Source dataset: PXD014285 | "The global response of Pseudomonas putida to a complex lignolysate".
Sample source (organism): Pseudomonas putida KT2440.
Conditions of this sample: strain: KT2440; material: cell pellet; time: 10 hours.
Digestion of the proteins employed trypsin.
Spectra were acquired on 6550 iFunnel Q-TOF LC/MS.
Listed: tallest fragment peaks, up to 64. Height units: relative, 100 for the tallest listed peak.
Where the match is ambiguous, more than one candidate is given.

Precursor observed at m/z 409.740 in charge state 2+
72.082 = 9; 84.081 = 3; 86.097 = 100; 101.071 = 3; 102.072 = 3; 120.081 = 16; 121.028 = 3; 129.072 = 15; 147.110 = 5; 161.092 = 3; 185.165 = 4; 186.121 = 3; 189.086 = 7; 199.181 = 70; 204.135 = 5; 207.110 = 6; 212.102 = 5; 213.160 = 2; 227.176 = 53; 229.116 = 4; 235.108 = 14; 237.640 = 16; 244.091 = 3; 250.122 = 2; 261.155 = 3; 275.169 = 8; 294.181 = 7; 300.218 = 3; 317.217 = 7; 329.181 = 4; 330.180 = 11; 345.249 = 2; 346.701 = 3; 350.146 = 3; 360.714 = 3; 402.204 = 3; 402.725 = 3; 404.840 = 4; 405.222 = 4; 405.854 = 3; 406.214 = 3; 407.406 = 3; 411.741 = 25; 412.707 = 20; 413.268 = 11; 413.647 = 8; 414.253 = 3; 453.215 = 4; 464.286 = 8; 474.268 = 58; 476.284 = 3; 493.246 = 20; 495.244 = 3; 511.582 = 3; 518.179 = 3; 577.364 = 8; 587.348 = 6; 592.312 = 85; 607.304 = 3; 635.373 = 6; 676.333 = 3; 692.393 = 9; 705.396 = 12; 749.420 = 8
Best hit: LLVSMGAK
Reliability: confident
Molecular formula: C36H67N9O10S
Monoisotopic mass: 817.4732 Da
Cleavages seen: 6 of 7
Protein's organism: Pseudomonas putida
Order taken from the database: G6-A7
Assignments:
147.110 y1
275.169 y3
406.214 y4
493.246 y5
592.312 y6
705.396 y7
227.176 b2
413.268 b4
199.181 a2
185.165 int(LV-CO)
213.160 int(LV)
72.082 V immonium
84.081 K-NH3 immonium
86.097 L/I immonium